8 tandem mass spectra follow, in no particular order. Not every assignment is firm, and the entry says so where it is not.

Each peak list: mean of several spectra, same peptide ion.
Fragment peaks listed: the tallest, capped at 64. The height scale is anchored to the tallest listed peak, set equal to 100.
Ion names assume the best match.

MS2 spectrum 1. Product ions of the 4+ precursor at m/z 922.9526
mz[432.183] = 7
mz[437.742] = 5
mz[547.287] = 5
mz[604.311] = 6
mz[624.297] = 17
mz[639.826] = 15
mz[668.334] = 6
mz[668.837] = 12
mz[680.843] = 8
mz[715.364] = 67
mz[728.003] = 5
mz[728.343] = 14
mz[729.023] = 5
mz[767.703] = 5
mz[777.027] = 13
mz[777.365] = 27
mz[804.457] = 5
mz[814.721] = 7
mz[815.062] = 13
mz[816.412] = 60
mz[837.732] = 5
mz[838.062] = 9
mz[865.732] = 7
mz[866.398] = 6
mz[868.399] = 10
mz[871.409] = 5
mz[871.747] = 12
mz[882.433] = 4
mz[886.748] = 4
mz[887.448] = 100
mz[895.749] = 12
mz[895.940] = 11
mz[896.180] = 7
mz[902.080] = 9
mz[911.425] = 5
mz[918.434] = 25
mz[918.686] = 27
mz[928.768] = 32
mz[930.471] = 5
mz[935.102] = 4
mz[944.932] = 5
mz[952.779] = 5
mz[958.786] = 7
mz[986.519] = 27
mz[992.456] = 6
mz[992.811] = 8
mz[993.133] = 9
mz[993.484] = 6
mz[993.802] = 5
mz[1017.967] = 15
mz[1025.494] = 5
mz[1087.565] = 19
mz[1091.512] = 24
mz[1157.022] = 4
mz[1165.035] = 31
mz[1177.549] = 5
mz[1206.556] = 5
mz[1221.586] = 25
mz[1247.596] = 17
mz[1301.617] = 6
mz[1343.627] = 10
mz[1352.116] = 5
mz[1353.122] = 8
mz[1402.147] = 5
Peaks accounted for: y6 715.364 | y7 +T 816.412 | y8 +A 887.448 | y9 +V 986.519 | y10 +T 1087.565 | y11 +C[Carbamidomethyl] 1247.596 | y11(2+) 624.297 | y12(2+) +I 680.843 | y21(2+) 1177.549 | b8 804.457 | b11(2+) +SMA 547.287 | b12(2+) +N 604.311 | b13(2+) +A 639.826 | b14(2+) +G 668.334 | b21(2+) 1017.967 | b22(2+) +F 1091.512 | b22(3+) 728.003 | b23(2+) +F 1165.035 | b23(3+) 777.027 | b24(2+) +I 1221.586 | b24(3+) 814.721 | b25(2+) +C[Carbamidomethyl] 1301.617 | b26(2+) +T 1352.116 | y12-NH3 1343.627 | b9-NH3(2+) 437.742 | b20-H2O(2+) 944.932 | precursor-H2O(4+) 918.434 | precursor-NH3(4+) 918.686 | C[Carbamidomethyl]TVA internal 432.183 | b23(3+) iso1 777.365 | b24(3+) iso1 815.062
Best hit: KHTAPGVLSMANAGPNTN[Deamidated]GSQFFIC[Carbamidomethyl]TVATPWLDGK
P(correct): 0.70
Also possible: KHTAPGVLSMANAGPN[Deamidated]TNGSQFFIC[Carbamidomethyl]TVATPWLDGK [0.15]
Localization is not certain.

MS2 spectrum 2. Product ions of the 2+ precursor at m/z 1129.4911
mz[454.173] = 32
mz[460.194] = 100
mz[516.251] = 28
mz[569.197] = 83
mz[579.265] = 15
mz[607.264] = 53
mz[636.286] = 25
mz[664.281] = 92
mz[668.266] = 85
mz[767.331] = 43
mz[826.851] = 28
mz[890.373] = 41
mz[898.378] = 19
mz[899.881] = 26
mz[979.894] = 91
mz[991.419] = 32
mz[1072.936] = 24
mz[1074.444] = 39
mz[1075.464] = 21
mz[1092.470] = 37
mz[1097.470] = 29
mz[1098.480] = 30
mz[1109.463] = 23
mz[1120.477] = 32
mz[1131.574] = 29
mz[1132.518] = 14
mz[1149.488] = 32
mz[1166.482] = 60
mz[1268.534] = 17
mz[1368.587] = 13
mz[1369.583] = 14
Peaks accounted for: y3 +M[Oxidation]C[Carbamidomethyl]K 454.173 | y4 +D 569.197 | y5 +V 668.266 | y6 +V 767.331 | y7 +M 898.378 | y9 +PN 1109.463 | y10 +G 1166.482 | y12 +TT 1368.587 | y16(2+) 899.881 | y17(2+) +C[Carbamidomethyl] 979.894 | y18(2+) +W 1072.936 | b3 +IWC[Carbamidomethyl] 460.194 | b4 +F 607.264 | b5 +G 664.281 | b7 +PE 890.373 | b8 +T 991.419 | b9 +T 1092.470 | b10 +G 1149.488 | a4 579.265 | a5 636.286 | precursor-CH4SO(2+) 1097.470 | precursor-H2O(2+) 1120.477 | y12 iso1 1369.583
Best hit: IWC[Carbamidomethyl]FGPETTGPNMVVDM[Oxidation]C[Carbamidomethyl]K
P(correct): 0.99
Monoisotopic mass: 2256.9676 Da
Matched intensity: 83%
Cleavages seen: 14 of 18
Order not fixed by the main ion series: P6-E7, P11-N12, M17-K19

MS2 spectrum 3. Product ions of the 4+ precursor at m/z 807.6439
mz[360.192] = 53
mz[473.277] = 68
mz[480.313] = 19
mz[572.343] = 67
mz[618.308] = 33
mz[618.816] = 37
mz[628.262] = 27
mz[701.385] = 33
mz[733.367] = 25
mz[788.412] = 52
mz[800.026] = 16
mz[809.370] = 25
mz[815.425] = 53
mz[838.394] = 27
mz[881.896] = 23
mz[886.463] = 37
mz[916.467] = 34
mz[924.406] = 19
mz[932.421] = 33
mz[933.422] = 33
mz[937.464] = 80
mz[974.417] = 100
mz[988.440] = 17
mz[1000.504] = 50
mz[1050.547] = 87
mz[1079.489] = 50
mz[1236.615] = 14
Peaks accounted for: y3 +ANR 360.192 | y4 +I 473.277 | y5 +V 572.343 | y6 +E 701.385 | y7 +N 815.425 | y8 +A 886.463 | y9 +N 1000.504 | y17(2+) 881.896 | y18(2+) +T 932.421 | b5 628.262 | b7 +PL 838.394 | b8 +V 937.464 | b9 +I 1050.547 | b10 +W 1236.615 | b10(2+) 618.816 | b12(2+) +QT 733.367
Best hit: LDDHFPLVIWQTGSGTQSNMNANEVIANR
P(correct): 0.99
Monoisotopic mass: 3226.5466 Da
Matched intensity: 64%
Cleavages seen: 14 of 28
Order not fixed by the main ion series: L1-F5, P6-L7, G13-M20, A27-R29

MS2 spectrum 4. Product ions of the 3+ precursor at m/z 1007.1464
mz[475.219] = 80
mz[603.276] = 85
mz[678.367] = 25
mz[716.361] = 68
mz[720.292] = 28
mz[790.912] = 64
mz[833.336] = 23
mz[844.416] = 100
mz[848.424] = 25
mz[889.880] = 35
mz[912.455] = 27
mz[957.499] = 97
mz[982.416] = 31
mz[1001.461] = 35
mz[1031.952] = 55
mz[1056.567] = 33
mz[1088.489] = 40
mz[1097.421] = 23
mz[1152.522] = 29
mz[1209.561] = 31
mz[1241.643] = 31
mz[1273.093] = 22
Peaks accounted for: y4 475.219 | y5 +Q 603.276 | y6 +L 716.361 | y7 +Q 844.416 | y8 +I 957.499 | y9 +V 1056.567 | y11 +GQ 1241.643 | y14(2+) +PEL 790.912 | y15(2+) +D 848.424 | y16(2+) +Q 912.455 | b9 1097.421 | b12(2+) +VQD 720.292 | b14(2+) +PE 833.336 | b15(2+) +L 889.880 | b17(2+) +GQ 982.416 | b18(2+) +V 1031.952 | b19(2+) +I 1088.489 | b20(2+) +Q 1152.522 | b22(2+) +LQ 1273.093 | precursor-NH3(3+) 1001.461
Best hit: KEFC[Carbamidomethyl]C[Carbamidomethyl]N[Deamidated]GTVVQDPELGQVIQLQGDQR
P(correct): 0.90
Monoisotopic mass: 3018.4175 Da
Matched intensity: 94%
Cleavages seen: 12 of 25
Taxon: Zea mays
Order not fixed by the main ion series: K1-V9, P13-E14, G16-Q17, G23-R26

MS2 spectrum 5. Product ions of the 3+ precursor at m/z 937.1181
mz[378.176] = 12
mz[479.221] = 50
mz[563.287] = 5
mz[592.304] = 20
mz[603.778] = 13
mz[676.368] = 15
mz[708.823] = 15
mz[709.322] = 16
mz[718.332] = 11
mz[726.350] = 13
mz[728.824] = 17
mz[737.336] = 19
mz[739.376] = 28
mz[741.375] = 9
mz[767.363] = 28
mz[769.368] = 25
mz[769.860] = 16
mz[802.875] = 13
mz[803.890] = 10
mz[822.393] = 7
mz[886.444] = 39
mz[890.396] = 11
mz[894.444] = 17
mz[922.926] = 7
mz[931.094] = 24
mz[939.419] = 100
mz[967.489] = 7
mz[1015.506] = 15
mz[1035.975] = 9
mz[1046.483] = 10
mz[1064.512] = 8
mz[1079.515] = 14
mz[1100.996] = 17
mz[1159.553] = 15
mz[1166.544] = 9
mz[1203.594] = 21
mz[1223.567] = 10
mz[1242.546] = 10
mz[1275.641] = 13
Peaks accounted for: y3 +C[Carbamidomethyl]AK 378.176 | y4 +T 479.221 | y5 +I 592.304 | y6 +F 739.376 | y7 +F 886.444 | y13(2+) 737.336 | y15(2+) +GI 822.393 | y17(2+) +NS 922.926 | b6 563.287 | b7 +L 676.368 | b9 +SM 894.444 | b11 +AN 1079.515 | b12 +S 1166.544 | b13 +G 1223.567 | b16(2+) +INS 769.368 | b21(2+) 1035.975 | y13-NH3(2+) 728.824 | b13-NH3(2+) 603.778 | b22-NH3(2+) 1100.996 | precursor-H2O(3+) 931.094 | b16(2+) iso1 769.860
Best hit: HTGPGLLSMANSGINSNGSQFFITC[Carbamidomethyl]AK
P(correct): 0.99
Monoisotopic mass: 2808.3323 Da
Matched intensity: 53%
Cleavages seen: 14 of 26
Order not fixed by the main ion series: H1-L6, S8-M9, N15-S16, N17-Q20, C25-K27

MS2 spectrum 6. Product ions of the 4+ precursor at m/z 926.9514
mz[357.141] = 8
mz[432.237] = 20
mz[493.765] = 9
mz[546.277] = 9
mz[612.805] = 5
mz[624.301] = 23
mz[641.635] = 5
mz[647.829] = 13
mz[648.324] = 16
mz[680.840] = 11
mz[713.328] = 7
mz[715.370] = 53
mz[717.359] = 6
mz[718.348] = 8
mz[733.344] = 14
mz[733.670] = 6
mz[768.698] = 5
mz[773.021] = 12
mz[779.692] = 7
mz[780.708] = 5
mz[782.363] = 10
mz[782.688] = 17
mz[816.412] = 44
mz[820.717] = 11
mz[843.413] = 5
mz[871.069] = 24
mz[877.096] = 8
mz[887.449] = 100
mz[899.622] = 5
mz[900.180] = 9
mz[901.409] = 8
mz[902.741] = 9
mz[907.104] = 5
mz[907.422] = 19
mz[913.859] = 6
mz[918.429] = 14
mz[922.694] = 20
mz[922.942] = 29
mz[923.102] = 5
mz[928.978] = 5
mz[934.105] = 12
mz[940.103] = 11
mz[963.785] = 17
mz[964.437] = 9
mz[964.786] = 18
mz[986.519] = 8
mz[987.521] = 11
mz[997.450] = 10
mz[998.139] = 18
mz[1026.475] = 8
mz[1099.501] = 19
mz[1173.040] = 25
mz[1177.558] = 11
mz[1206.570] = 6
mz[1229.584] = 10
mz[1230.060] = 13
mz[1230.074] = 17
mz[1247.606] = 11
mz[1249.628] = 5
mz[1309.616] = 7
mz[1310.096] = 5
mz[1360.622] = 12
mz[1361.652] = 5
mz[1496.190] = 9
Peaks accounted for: y4 432.237 | y6 +PW 715.370 | y7 +T 816.412 | y8 +A 887.449 | y9 +V 986.519 | y9(2+) 493.765 | y11 +C[Carbamidomethyl]T 1247.606 | y11(2+) 624.301 | y12(2+) +I 680.840 | y21(2+) 1177.558 | b13(2+) 647.829 | b19(2+) 918.429 | b20(3+) +S 641.635 | b22(2+) +QF 1099.501 | b22(3+) 733.344 | b23(2+) +F 1173.040 | b23(3+) 782.363 | b24(2+) +I 1229.584 | b25(2+) +C[Carbamidomethyl] 1309.616 | b26(3+) +T 907.104 | b27(3+) +V 940.103 | b28(3+) +A 963.785 | b29(3+) +T 997.450 | b11-H2O(2+) 546.277 | b12-NH3 1206.570 | precursor-NH3(4+) 922.694 | b13(2+) iso1 648.324 | b22(3+) iso1 733.670 | b23(3+) iso1 782.688 | precursor-NH3(4+) iso1 922.942 | y9 iso1 987.521 | b24(2+) iso1 1230.074
Best hit: KHTAPGVLSM[Oxidation]ANAGPNTN[Deamidated]GSQFFIC[Carbamidomethyl]TVATPWLDGK
P(correct): 0.35
Also possible: KHTAPGVLSM[Oxidation]ANAGPN[Deamidated]TNGSQFFIC[Carbamidomethyl]TVATPWLDGK [0.25]; KHTAPGVLSM[Oxidation]AN[Deamidated]AGPNTNGSQFFIC[Carbamidomethyl]TVATPWLDGK [0.25]
Localization is not certain.

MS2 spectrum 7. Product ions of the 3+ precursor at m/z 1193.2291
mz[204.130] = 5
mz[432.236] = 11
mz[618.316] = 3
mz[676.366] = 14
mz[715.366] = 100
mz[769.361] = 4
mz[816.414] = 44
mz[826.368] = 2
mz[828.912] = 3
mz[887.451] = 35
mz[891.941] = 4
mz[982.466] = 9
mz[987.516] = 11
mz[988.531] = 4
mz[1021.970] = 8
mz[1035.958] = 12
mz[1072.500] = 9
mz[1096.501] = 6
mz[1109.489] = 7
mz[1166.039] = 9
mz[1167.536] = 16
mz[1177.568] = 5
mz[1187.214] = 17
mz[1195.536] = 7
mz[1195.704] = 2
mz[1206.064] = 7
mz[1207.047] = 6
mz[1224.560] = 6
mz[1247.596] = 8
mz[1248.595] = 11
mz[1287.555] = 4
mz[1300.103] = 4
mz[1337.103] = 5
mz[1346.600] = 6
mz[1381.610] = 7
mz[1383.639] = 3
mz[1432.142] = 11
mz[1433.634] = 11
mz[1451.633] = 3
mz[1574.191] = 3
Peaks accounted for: y2 +GK 204.130 | y4 +LD 432.236 | y5 +W 618.316 | y6 +P 715.366 | y7 +T 816.414 | y8 +A 887.451 | y11 +C[Carbamidomethyl]TV 1247.596 | y15(2+) 891.941 | y21(2+) 1177.568 | y22(2+) +G 1206.064 | y27(2+) 1451.633 | b7 676.366 | b11 1096.501 | b12 +A 1167.536 | b13 +G 1224.560 | b17(2+) 826.368 | b21(2+) 1035.958 | b22(2+) +F 1109.489 | b23(2+) +I 1166.039 | b27(2+) 1381.610 | b28(2+) +T 1432.142 | b25-H2O(2+) 1287.555 | b26-H2O(2+) 1337.103 | precursor-H2O(3+) 1187.214 | y11 iso1 1248.595
Best hit: HTAPGVLSM[Oxidation]AN[Deamidated]AGPNTN[Deamidated]GSQFFIC[Carbamidomethyl]TVATPWLDGK
P(correct): 0.70
Also possible: HTAPGVLSM[Oxidation]AN[Deamidated]AGPN[Deamidated]TNGSQFFIC[Carbamidomethyl]TVATPWLDGK [0.20]
Localization is not certain.

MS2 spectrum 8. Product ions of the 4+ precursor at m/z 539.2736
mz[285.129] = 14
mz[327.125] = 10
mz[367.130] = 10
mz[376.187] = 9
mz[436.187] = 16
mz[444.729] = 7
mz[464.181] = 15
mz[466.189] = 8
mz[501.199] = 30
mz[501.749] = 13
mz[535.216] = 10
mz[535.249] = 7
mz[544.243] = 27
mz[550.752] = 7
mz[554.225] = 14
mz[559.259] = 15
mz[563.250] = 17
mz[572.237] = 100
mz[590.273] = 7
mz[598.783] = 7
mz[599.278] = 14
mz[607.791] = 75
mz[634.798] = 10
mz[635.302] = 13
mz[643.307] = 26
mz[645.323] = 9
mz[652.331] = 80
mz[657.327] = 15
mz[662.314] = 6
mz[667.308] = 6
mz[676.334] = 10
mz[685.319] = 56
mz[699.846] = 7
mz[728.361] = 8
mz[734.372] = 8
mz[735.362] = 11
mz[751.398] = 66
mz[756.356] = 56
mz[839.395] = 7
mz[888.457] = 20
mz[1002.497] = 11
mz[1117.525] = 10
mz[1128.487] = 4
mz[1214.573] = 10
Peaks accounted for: y3 +SNR 376.187 | y5 +LY 652.331 | y6 +V 751.398 | y7 +H 888.457 | y7(2+) 444.729 | y8 +N 1002.497 | y8(2+) 501.749 | y9 +D 1117.525 | y9(2+) 559.259 | y10 +P 1214.573 | y10(2+) 607.791 | y11(2+) +A 643.307 | y12(2+) +L 699.846 | y13(2+) +A 735.362 | b2 +HF 285.129 | b4 +TD 501.199 | b5 +A 572.237 | b6 +I 685.319 | b7 +A 756.356 | y5-NH3 635.302 | y6-NH3 734.372 | y9-NH3(2+) 550.752 | y10-H2O(2+) 598.783 | y10-NH3(2+) 599.278 | y11-NH3(2+) 634.798 | b5-H2O 554.225 | b6-H2O 667.308 | a5 544.243 | a6 657.327 | a7 728.361 | PDN internal 327.125 | DNH internal 367.130 | PDNH internal 464.181 | DNHV internal 466.189 | PDNHV internal 563.250 | PDNHVL internal 676.334
Best hit: HFTDAIALAPDNHVLYSNR
P(correct): 0.99
Monoisotopic mass: 2153.0654 Da
Matched intensity: 92%
Cleavages seen: 13 of 18
Order not fixed by the main ion series: H1-F2, T3-D4, L15-Y16, S17-R19

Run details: The biological source of the sample is Zea mays. Acquired with CID fragmentation.